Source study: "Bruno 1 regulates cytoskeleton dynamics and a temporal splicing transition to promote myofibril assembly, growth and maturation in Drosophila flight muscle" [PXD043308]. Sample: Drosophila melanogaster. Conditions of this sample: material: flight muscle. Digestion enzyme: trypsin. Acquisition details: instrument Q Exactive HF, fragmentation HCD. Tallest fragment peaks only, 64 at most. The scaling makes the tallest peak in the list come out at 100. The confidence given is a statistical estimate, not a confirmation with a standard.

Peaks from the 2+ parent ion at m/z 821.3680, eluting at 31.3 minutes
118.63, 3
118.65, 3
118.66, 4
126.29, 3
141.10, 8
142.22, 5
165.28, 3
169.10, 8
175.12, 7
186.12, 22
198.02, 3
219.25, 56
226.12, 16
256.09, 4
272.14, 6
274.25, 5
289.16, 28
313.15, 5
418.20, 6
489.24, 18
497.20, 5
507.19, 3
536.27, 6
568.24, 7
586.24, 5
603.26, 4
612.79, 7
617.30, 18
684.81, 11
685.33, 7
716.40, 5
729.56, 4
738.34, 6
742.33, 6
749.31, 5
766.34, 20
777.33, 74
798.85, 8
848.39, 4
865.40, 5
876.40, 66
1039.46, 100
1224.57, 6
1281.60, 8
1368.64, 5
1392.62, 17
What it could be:
1. ASDSGK[Carbamidomethyl]YVC[Carbamidomethyl]QAENR, fairly high
Monoisotopic mass: 1640.7213 Da
Intensity explained: 65%
Bonds covered: 12 of 13
Taxon: Drosophila melanogaster
Observed mass: 1640.721 Da
Residues the ladder does not order: A1-S2
Ion assignments: 175.12 (y1) | 256.09 (b3-H2O) | 272.14 (y2-NH3) | 289.16 (y2) | 418.20 (y3) | 489.24 (y4) | 568.24 (b10-H2O^2+) | 586.24 (b6-NH3) | 612.79 (y9^2+) | 617.30 (y5) | 738.34 (a7) | 742.33 (y12^2+) | 749.31 (b7-NH3) | 766.34 (b7) | 777.33 (y6) | 865.40 (b8) | 876.40 (y7) | 1039.46 (y8) | 1224.57 (y9) | 1281.60 (y10) | 1368.64 (y11)